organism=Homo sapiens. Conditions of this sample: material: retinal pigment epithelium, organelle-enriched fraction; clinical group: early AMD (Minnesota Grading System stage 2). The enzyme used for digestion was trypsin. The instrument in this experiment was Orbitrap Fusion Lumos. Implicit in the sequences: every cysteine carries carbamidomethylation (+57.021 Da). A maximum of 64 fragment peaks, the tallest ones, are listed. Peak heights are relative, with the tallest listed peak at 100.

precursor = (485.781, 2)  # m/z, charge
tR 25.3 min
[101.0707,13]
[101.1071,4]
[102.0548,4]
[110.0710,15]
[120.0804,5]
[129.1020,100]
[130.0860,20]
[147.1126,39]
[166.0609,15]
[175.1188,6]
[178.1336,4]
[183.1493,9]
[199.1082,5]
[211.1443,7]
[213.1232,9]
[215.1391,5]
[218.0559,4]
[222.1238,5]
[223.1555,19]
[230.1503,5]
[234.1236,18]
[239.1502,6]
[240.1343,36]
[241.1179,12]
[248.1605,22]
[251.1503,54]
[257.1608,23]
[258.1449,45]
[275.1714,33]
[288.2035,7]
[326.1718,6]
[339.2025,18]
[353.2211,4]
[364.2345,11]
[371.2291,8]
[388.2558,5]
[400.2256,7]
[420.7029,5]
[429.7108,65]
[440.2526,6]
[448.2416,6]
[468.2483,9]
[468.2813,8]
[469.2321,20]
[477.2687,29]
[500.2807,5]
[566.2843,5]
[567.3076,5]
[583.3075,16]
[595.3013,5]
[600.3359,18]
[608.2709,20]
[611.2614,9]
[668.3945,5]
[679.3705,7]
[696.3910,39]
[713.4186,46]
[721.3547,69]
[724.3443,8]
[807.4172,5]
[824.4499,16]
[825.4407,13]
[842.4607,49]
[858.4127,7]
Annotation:
ion	m/z
y1 +K	147.11
y2 +Q	275.17
y3 +I	388.26
y5 +DP	600.34
y6 +L	713.42
y7 +E	842.46
b2 +KE	258.14
b3 +L	371.23
b5 +DP	583.31
b6 +I	696.39
b7 +Q	824.45
y1-H2O	129.10
y1-NH3	130.09
y2-H2O	257.16
y4-NH3	468.28
y7-NH3	825.44
b2-H2O	240.13
b2-NH3	241.12
b3-H2O	353.22
b4-H2O	468.25
b4-NH3	469.23
b5-NH3	566.28
b6-NH3	679.37
b7-NH3	807.42
a1	101.11
a2	230.15
a6	668.39
precursor-NH3++	477.27
internal PI-CO	183.15
internal PI	211.14
internal LDP	326.17
internal PIQ	339.20
imm. Q	101.07
imm. E	102.05
Candidates, best first:
- KELDPIQK, 0.98
Mods: none | Chemical formula: C43H75N11O14 | Theoretical neutral mass: 969.5495 Da | Share of listed intensity explained: 61% | Backbone bonds with an ion: 6 of 7 | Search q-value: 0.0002 | Protein match: ATP synthase peripheral stalk subunit F6, mitochondrial (ATP5PF, P18859) | Organism: Homo sapiens | Residues the ladder does not order: D4-P5